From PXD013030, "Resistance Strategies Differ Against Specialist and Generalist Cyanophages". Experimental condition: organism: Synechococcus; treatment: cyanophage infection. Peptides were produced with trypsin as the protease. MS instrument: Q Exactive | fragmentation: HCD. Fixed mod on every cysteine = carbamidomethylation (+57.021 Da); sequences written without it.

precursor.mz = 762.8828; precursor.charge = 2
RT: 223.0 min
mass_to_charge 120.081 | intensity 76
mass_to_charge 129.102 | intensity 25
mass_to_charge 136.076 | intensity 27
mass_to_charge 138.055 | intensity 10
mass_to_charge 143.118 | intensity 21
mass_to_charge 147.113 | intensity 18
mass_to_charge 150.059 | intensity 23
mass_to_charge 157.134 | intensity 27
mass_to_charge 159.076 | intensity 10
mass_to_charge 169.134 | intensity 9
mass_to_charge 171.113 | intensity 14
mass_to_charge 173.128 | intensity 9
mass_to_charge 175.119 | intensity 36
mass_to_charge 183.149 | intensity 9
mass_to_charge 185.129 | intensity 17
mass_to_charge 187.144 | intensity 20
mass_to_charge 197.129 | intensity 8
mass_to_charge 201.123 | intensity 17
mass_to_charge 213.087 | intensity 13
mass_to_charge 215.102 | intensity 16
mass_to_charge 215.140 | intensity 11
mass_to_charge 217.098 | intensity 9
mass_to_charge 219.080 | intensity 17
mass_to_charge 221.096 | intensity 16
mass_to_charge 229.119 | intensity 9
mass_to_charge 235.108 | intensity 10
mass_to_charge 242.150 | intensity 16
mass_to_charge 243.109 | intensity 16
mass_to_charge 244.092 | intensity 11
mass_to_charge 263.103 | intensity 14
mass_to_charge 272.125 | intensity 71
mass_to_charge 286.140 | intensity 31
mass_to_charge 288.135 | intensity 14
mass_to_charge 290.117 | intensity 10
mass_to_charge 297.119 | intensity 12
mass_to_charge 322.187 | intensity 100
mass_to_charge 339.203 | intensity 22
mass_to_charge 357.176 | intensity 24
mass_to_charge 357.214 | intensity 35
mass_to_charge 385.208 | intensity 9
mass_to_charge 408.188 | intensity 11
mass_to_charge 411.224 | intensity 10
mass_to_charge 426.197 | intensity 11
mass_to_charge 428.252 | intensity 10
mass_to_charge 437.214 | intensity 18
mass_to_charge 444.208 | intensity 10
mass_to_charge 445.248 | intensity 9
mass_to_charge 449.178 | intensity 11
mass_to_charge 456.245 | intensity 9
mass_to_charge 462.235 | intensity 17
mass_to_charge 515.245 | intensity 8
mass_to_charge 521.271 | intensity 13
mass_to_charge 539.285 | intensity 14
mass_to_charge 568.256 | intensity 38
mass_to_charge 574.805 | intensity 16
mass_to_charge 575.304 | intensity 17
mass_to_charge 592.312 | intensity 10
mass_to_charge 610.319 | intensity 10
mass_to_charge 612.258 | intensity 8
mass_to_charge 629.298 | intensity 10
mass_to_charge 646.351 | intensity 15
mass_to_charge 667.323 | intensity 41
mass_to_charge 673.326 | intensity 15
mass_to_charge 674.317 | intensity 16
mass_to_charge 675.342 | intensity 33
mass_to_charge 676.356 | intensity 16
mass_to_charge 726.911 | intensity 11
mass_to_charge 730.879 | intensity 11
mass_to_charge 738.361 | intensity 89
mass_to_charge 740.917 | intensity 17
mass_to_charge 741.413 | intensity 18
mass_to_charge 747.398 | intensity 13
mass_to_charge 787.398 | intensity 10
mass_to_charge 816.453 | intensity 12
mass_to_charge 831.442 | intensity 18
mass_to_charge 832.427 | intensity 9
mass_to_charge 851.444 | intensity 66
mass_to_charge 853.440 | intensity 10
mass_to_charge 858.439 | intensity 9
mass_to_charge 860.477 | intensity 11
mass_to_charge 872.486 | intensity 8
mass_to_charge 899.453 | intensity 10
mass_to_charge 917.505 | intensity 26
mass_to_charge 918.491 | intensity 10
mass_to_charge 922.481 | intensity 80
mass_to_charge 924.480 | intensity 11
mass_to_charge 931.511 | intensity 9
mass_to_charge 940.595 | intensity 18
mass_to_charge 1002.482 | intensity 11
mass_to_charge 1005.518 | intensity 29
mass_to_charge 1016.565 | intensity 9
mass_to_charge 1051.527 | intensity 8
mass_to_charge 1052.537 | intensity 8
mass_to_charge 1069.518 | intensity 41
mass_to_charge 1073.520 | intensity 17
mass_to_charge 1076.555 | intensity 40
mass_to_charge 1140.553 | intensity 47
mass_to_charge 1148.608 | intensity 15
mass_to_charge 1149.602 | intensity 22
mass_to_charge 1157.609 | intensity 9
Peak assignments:
175.119  y1+
322.187  y2+
437.214  y3+
568.256  y4+
667.323  y5+
738.361  y6+
851.444  y7+
922.481  y8+
1069.518  y9+
1140.553  y10+
215.102  b2+
272.125  b3+
385.208  b4+
456.245  b5+
674.317  b7+
787.398  b8+
858.439  b9+
1005.518  y9-CH4SO+
1076.555  y10-CH4SO+
539.285  b6-CH4SO+
610.319  b7-CH4SO+
357.214  a4+
428.252  a5+
730.879  prec-CH4SO++
242.150  internal-GLA
286.140  internal-DGL
290.117  internal-AM[Oxidation]A
357.176  internal-DGLA
120.081  Imm-F
Likeliest peptide: VDGLAM[Oxidation]ALAVMDFR
ID confidence: 99%
Error: +2.2 ppm; Share of listed intensity explained: 50%; Cleavages seen: 12 of 13; Measured neutral mass: 1523.751 Da